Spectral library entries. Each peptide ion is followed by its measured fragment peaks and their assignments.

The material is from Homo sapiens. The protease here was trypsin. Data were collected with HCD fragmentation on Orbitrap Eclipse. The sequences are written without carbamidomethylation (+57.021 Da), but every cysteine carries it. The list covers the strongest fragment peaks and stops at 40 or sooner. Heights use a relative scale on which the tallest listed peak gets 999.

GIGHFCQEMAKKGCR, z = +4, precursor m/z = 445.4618
110.071	71	immonium H
120.081	147	immonium F
129.102	419	?
143.118	999	a2+
167.093	205	int. GH-CO
171.113	111	b2+
175.119	128	y1+
178.061	204	?
195.088	580	int. GH
308.107	60	int. FC
324.685	87	y5++
342.157	161	int. GHF
360.202	177	y6++
392.172	377	y3+
425.724	245	y7++
463.246	71	?
481.239	68	y8-H2O++
490.244	99	y8++
517.906	88	y12+++
518.240	110	y12+++ 13C
520.267	538	y4+
525.234	179	?
525.567	192	?
527.792	114	?
531.238	166	?
536.912	516	y13+++
545.763	165	y9-NH3++
571.265	63	?
610.313	60	?
634.290	222	y10++
648.362	198	y5+
652.276	94	?
697.344	80	?
699.313	176	y11-NH3++
707.823	614	y11++
719.398	260	y6+
759.290	106	?
784.374	95	?
850.438	116	y7+
979.475	96	y8+
Reliability: 99%

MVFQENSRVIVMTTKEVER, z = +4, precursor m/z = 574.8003
120.080	233	immonium F
129.102	112	?
144.099	94	?
158.100	220	?
165.101	93	?
175.119	119	y1+
181.530	218	?
201.123	178	int. EV-CO
203.121	867	a2+
203.141	111	?
229.119	162	int. EV
231.116	138	b2+
305.058	99	?
333.423	103	?
358.512	88	?
377.241	89	?
431.214	125	?
431.736	146	y7++
484.029	105	?
488.267	100	?
497.282	121	?
532.274	228	y4+
547.063	155	?
605.017	192	?
628.695	182	?
635.000	139	?
640.341	238	y16+++
660.362	138	y5+
662.378	518	?
683.693	173	?
689.363	999	y17+++
692.402	135	?
722.722	210	?
831.443	106	?
862.468	293	y7+
895.975	271	y15++
960.005	112	y16++
993.500	126	y8+
1073.589	161	?
1092.574	120	y9+
Reliability: 99%